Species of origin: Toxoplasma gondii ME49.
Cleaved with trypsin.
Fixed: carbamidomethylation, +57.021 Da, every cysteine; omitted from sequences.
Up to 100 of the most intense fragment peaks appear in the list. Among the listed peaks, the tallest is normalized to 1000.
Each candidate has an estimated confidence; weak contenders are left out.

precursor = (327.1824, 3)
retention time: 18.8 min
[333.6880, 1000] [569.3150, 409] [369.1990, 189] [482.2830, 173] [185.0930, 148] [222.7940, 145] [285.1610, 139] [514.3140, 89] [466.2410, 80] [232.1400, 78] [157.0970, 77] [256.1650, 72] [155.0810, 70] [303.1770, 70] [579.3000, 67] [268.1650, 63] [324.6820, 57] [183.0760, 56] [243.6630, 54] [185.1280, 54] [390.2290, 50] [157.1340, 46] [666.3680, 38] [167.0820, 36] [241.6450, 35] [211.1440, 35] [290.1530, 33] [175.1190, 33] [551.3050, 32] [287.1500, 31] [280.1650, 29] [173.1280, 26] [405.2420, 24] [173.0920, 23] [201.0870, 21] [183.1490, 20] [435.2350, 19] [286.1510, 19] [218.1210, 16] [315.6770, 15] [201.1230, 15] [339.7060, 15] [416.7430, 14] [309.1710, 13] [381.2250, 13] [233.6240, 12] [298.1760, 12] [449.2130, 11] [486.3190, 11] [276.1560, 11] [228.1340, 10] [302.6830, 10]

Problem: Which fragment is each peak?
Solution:
* 157.0970 = int. PS-CO
* 157.1340 = int. AI-CO
* 167.0820 = int. PS-H2O
* 173.0920 = a(2)
* 173.1280 = int. SL-CO
* 175.1190 = y(1)
* 183.0760 = b(2)-H2O
* 183.1490 = int. IP-CO
* 185.0930 = int. PS
* 185.1280 = int. AI
* 201.0870 = b(2)
* 201.1230 = int. SL
* 211.1440 = int. IP
* 222.7940 = y(6)^3
* 232.1400 = y(2)
* 241.6450 = y(4)^2
* 276.1560 = y(5)-H2O^2
* 280.1650 = int. IPS-H2O
* 285.1610 = y(5)^2
* 298.1760 = int. IPS
* 324.6820 = y(6)-H2O^2
* 333.6880 = y(6)^2
* 369.1990 = y(3)
* 381.2250 = y(7)-H2O^2
* 390.2290 = y(7)^2
* 416.7430 = y(8)-H2O^2
* 435.2350 = int. PSLH
* 482.2830 = y(4)
* 551.3050 = y(5)-H2O
* 569.3150 = y(5)
* 666.3680 = y(6)

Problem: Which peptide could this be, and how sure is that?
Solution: EAIPSLHGR (99%)